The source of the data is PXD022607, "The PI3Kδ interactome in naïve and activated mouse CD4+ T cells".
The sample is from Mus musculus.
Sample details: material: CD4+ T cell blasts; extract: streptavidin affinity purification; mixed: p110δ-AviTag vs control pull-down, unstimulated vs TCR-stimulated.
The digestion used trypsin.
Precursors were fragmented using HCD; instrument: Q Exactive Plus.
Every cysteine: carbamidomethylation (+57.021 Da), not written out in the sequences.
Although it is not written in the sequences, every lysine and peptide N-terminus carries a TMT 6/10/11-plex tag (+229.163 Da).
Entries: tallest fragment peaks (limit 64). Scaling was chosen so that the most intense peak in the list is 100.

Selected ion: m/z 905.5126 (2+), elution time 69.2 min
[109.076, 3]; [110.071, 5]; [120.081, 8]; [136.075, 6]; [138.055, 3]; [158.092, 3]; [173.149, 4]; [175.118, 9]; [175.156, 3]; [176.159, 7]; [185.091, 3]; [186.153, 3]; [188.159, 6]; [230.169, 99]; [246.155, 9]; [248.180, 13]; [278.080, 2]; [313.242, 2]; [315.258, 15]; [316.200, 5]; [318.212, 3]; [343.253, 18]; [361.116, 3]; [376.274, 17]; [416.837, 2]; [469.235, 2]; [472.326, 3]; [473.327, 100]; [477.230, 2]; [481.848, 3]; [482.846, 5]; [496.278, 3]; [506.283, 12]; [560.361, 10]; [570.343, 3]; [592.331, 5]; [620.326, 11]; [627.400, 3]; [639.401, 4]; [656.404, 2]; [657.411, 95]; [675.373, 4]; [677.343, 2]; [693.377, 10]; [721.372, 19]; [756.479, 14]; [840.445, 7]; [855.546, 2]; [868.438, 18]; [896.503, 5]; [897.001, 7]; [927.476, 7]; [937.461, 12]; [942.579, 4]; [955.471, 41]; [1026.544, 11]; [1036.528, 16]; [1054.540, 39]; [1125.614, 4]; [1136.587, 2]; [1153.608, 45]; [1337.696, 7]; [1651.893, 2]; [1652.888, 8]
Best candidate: IM(+31.99)NTFSVVPSPK
ID confidence: 90%
Mods: dioxidation on M2
Chemical formula: C76[13C]8H138N16[15N]2O23S
Error: -0.3 ppm
Intensity explained: 83%
Cleavages seen: 11 of 11
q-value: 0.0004
Stretches of unproven order: none
Explained peaks:
[109.076, 3] "unassigned"; [110.071, 5] "unassigned"; [120.081, 8] "imm F"; [136.075, 6] "unassigned"; [138.055, 3] "unassigned"; [158.092, 3] "unassigned"; [173.149, 4] "unassigned"; [175.118, 9] "unassigned"; [175.156, 3] "unassigned"; [176.159, 7] "unassigned"; [185.091, 3] "PS internal"; [186.153, 3] "unassigned"; [188.159, 6] "unassigned"; [230.169, 99] "whole tag"; [246.155, 9] "unassigned"; [248.180, 13] "unassigned"; [278.080, 2] "M(+31.99)N internal"; [313.242, 2] "unassigned"; [315.258, 15] "a1+"; [316.200, 5] "unassigned"; [318.212, 3] "unassigned"; [343.253, 18] "b1+"; [361.116, 3] "unassigned"; [376.274, 17] "y1+"; [416.837, 2] "unassigned"; [469.235, 2] "unassigned"; [472.326, 3] "unassigned"; [473.327, 100] "y2+"; [477.230, 2] "unassigned"; [481.848, 3] "unassigned"; [482.846, 5] "unassigned"; [496.278, 3] "unassigned"; [506.283, 12] "b2+"; [560.361, 10] "y3+"; [570.343, 3] "unassigned"; [592.331, 5] "a3+"; [620.326, 11] "b3+"; [627.400, 3] "unassigned"; [639.401, 4] "y4-H2O+"; [656.404, 2] "unassigned"; [657.411, 95] "y4+"; [675.373, 4] "unassigned"; [677.343, 2] "unassigned"; [693.377, 10] "a4+"; [721.372, 19] "b4+"; [756.479, 14] "y5+"; [840.445, 7] "a5+"; [855.546, 2] "y6+"; [868.438, 18] "b5+"; [896.503, 5] "parent-H2O++"; [897.001, 7] "parent-NH3++"; [927.476, 7] "a6+"; [937.461, 12] "b6-H2O+"; [942.579, 4] "y7+"; [955.471, 41] "b6+"; [1026.544, 11] "a7+"; [1036.528, 16] "b7-H2O+"; [1054.540, 39] "b7+"; [1125.614, 4] "a8+"; [1136.587, 2] "b8-NH3+"; [1153.608, 45] "b8+"; [1337.696, 7] "b10+"; [1651.893, 2] "unassigned"; [1652.888, 8] "unassigned"